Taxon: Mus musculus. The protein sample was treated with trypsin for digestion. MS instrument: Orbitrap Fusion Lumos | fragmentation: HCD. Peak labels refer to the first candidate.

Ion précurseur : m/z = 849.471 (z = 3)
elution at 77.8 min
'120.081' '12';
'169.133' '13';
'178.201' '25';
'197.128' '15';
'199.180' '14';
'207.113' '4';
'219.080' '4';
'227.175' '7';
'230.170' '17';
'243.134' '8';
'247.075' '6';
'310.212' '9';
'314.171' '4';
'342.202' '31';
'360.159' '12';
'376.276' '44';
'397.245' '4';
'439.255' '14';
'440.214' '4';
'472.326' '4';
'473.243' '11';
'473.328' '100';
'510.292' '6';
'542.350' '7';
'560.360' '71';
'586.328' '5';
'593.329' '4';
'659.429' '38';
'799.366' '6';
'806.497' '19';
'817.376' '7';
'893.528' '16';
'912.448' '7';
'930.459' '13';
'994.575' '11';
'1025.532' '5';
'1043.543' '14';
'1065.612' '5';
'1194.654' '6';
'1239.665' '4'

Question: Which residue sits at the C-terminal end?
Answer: Lysine, written K.

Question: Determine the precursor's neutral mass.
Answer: Evaluating 3 × (m/z − 1.00728) gives 2545.391 Da.

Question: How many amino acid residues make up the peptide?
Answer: 22 residues in total.

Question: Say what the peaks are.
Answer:
ion	m/z
imm F	120.081
internal PV-CO	169.133
internal PV	197.128
a2	199.180
internal DM-CO	219.080
b2	227.175
tag ion	230.170
internal IE	243.134
internal DM	247.075
internal LPV	310.212
internal IEA	314.171
b3	342.202
internal IDM	360.159
y1	376.276
internal PVIE	439.255
b4	473.243
y2	473.328
internal PVIEA	510.292
y3-H2O	542.350
y3	560.360
b5	586.328
y4	659.429
y5	806.497
y6	893.528
b9-H2O	912.448
b9	930.459
y7	994.575
b10-H2O	1025.532
b10	1043.543
y8	1065.612
y9	1194.654
b12	1239.665

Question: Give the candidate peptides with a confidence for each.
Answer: LIDMLSEAGLPVIEATSFVSPK(+229.16) (99%)

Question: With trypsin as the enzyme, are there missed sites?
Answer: Missed sites: 0.

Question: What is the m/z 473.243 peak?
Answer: The ion b4 accounts for m/z 473.243: the first 4 residues (LIDM), charge 1+.

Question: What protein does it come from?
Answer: Hydroxymethylglutaryl-CoA lyase, mitochondrial (Hmgcl, P38060), residues 59 to 80.